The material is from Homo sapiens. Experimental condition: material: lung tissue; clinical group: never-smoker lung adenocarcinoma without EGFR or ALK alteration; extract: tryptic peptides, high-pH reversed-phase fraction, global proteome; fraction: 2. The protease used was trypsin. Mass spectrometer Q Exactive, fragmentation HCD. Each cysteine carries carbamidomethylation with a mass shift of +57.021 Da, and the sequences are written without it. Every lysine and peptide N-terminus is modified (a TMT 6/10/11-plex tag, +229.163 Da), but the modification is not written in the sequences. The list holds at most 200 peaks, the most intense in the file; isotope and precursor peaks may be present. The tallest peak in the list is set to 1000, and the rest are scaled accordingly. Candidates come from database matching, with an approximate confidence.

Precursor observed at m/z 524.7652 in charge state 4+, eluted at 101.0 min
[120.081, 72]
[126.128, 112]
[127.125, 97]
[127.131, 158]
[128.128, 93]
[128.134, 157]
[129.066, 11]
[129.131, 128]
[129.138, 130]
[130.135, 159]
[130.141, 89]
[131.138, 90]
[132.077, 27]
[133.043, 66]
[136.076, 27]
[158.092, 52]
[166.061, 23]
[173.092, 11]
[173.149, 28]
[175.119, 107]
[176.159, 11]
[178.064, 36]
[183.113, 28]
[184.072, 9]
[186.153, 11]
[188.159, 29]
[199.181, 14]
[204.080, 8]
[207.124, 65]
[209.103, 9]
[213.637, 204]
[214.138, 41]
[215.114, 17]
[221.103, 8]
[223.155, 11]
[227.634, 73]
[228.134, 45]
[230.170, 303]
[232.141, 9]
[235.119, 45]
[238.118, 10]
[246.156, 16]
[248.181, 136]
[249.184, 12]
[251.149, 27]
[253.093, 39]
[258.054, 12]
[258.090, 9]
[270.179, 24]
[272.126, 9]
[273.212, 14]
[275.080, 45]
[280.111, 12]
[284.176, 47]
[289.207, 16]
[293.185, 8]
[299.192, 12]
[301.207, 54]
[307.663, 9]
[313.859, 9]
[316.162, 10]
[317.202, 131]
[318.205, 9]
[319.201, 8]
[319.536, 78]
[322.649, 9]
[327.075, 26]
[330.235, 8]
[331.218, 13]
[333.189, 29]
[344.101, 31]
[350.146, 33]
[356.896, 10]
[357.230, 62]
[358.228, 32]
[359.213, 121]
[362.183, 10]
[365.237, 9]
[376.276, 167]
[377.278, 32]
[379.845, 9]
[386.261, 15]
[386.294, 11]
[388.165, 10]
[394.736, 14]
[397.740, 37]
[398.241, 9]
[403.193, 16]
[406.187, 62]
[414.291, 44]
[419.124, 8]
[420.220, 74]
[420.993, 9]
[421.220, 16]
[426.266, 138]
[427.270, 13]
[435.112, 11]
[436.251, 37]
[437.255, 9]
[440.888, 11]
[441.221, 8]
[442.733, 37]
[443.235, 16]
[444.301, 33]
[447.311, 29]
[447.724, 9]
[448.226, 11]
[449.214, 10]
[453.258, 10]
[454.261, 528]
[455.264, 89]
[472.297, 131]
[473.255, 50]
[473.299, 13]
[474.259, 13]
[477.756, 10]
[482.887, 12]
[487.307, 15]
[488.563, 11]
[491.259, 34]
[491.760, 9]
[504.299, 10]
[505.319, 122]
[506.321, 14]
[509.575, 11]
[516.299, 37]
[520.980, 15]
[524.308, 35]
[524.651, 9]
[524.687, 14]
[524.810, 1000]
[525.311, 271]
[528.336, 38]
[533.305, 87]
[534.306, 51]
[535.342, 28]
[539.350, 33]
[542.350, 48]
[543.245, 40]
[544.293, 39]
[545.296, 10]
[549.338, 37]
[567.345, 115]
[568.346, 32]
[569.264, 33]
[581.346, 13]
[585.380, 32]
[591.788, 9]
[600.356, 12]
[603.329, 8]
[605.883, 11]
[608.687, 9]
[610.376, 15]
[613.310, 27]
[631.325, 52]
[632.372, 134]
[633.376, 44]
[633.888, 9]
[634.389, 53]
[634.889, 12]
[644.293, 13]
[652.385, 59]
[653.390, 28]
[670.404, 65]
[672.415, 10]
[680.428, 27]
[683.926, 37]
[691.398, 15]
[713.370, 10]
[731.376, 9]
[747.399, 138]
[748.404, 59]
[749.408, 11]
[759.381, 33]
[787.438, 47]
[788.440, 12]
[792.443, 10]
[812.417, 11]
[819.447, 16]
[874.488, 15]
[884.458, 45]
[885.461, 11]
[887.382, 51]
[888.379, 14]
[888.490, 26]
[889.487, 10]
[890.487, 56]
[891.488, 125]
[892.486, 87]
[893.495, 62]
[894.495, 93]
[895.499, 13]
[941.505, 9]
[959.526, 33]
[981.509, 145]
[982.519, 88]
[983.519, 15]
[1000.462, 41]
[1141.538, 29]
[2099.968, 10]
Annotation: y1 +R = 175.12, y2 +A = 246.16, y3 +C = 406.19, y4 +H = 543.25, y4++ = 272.13, y5 +T = 644.29, y5++ = 322.65, y7 +NE = 887.38, y8 +L = 1000.46, y9++ +H = 569.26, y9+++ = 379.85, b1 +E = 359.21, b2 +L = 472.30, b3 +L = 585.38, b4 +S = 672.42, b5 +D = 787.44, b6 +T = 888.49, b7 +A = 959.53, y1-NH3 = 158.09, b7-H2O = 941.51, a1 = 331.22, a2 = 444.30, Imm-C(cam) = 133.04, cleaved tag = 230.17, tag reporter = 126.13, tag reporter = 127.13, tag reporter = 127.13, tag reporter = 128.13, tag reporter = 128.13, tag reporter = 129.13, tag reporter = 129.14, tag reporter = 130.14, tag reporter = 130.14, tag reporter = 131.14, b2 isotope = 473.30, b5 isotope = 788.44, y7 isotope = 888.38, b6 isotope = 889.49
Hits:
* ELLSDTAHLNETHCAR, 90%
Molecular formula: C84[13C]4H143N26[15N]O30S
Mass error: -0.1 ppm
Share of listed intensity explained: 26%
From protein: Melanophilin (MLPH, Q9BV36)
Residues: 51-66
Observed mass: 2095.032 Da
Stretches of unproven order: N10-E11
Further peaks fit a co-eluting peptide: SHLLNCCPHDVLSGTR (4+, m/z 524.51): y3 = 333.19, y4 = 420.22, b2 = 454.26, y5 = 533.31, b3 = 567.35, y6 = 632.37, b4 = 680.43, y7 = 747.40, y8 = 884.46, y9 = 981.51, y10 = 1141.54